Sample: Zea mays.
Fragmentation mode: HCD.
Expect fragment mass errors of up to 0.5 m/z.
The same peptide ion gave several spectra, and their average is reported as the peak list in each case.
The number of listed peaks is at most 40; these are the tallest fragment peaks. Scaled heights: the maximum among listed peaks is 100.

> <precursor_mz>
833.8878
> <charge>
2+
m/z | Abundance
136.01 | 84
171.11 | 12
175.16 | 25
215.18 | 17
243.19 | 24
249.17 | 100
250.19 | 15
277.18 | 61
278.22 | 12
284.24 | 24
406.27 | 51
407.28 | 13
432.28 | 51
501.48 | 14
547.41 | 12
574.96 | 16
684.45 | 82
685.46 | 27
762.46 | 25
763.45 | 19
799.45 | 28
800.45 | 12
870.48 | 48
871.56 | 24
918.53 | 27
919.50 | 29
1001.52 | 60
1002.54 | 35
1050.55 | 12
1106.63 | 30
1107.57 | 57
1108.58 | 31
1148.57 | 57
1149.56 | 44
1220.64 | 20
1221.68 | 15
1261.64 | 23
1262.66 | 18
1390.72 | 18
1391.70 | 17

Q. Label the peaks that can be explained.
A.
* 249.17 = a2
* 684.45 = y5
* 277.18 = b2
* 1001.52 = y8
* 1148.57 = y9
* 432.28 = y3
* 406.27 = b3
* 870.48 = y7
* 1149.56 = y9 M+1
* 1002.54 = y8 M+1
* 799.45 = y6
* 685.46 = y5 M+1
* 175.16 = y1
* 871.56 = y7 M+1
* 1261.64 = y10
* 1390.72 = y11
* 1262.66 = y10 M+1
* 1391.70 = y11 M+1
* 574.96 = y9^2
* 501.48 = y8^2 or b4-H2O
* 407.28 = b3 M+1
* 547.41 = y4
* 800.45 = y6 M+1

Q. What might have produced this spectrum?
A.
- YLELFMADHDAWR - very high

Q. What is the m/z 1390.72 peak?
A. The peak at m/z 1390.72 is assigned to y11, which represents the last 11 residues (ELFMADHDAWR), charge 1+.